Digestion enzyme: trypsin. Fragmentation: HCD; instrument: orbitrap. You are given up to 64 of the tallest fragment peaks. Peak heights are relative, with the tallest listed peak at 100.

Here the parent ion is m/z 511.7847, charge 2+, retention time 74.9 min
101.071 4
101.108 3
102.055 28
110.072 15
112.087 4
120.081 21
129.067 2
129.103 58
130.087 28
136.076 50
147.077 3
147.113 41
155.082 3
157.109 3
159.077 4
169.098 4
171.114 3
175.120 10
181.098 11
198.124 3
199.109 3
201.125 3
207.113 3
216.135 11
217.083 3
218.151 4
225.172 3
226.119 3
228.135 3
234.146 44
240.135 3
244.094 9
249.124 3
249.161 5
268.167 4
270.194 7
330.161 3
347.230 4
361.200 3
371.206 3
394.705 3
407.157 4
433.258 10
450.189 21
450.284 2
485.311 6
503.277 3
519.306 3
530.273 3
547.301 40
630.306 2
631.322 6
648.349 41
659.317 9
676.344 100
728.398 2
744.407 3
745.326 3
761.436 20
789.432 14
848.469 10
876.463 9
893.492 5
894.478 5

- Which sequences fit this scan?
  RIYNEISK, probability 0.99

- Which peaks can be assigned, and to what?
  101.108 immonium K
102.055 immonium E
112.087 immonium R-NH3
129.103 y1-H2O+
130.087 y1-NH3+
136.076 immonium Y
147.113 y1+
201.125 IS internal
216.135 y2-H2O+
234.146 y2+
244.094 NE internal
270.194 b2+
330.161 b5-NH3++
347.230 y3+
407.157 YNE internal
433.258 b3+
503.277 prec-NH3++
519.306 a4+
530.273 b4-NH3+
547.301 b4+
648.349 a5+
659.317 b5-NH3+
676.344 b5+
761.436 a6+
789.432 b6+
848.469 a7+
876.463 b7+

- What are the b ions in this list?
  b2, b3, b4, b5, b6 and b7.

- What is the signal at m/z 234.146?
  Identity of m/z 234.146: y2+ - the last 2 residues (SK), charge 1+.

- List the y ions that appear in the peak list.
  y1, y2 and y3.

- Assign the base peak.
  That peak, m/z 676.344, is b5+: the first 5 residues (RIYNE), charge 1+.